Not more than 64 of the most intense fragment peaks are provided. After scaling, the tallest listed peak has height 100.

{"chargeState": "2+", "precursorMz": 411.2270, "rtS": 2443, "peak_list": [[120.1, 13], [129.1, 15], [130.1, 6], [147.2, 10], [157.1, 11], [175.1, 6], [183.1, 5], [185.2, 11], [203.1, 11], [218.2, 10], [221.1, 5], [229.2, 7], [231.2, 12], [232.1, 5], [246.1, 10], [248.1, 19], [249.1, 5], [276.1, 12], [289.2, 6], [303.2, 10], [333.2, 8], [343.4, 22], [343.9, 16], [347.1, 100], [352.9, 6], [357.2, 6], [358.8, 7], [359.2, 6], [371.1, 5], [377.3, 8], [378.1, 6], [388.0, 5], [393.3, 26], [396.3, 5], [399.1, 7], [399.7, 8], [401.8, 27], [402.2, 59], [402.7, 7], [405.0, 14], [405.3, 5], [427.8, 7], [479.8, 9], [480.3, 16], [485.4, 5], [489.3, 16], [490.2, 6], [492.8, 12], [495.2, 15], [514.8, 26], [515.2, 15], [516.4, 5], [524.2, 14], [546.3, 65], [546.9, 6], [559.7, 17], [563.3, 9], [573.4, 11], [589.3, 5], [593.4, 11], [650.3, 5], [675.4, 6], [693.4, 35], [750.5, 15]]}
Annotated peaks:
- y1, 147.2
- y2, 218.2
- y3, 289.2
- y5, 489.3
- y6, 546.3
- y7, 693.4
- y7++, 347.1
- y8, 750.5
- b2, 129.1
- b3, 276.1
- b4, 333.2
- b6-H2O, 515.2
- a3, 248.1
- immonium F, 120.1
- y5 iso1, 490.2
- b6-H2O iso1, 516.4
Best match: AGFGSIAAK [0.99]
Modifications: none | Calculated monoisotopic mass: 820.4443 Da | Error: -5.9 ppm | Share of listed intensity explained: 40% | Bonds covered: 7 of 8 | Protein's organism: Prymnesium parvum | Precursor neutral mass: 820.439 Da | Stretches of unproven order: S5-I6

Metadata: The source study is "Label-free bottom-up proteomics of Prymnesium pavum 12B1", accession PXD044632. Species sampled: Prymnesium parvum. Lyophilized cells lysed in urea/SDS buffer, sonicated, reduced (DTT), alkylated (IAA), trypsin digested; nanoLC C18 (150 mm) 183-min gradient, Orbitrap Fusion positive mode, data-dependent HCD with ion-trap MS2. Sample conditions: strain: 12B1; material: lyophilized cell pellet; extract: tryptic peptides (urea/SDS lysate). enzyme=trypsin. Mass spectrometer: Orbitrap Fusion. Fragmentation method: CID. Fragment m/z values are accurate only to about 0.5.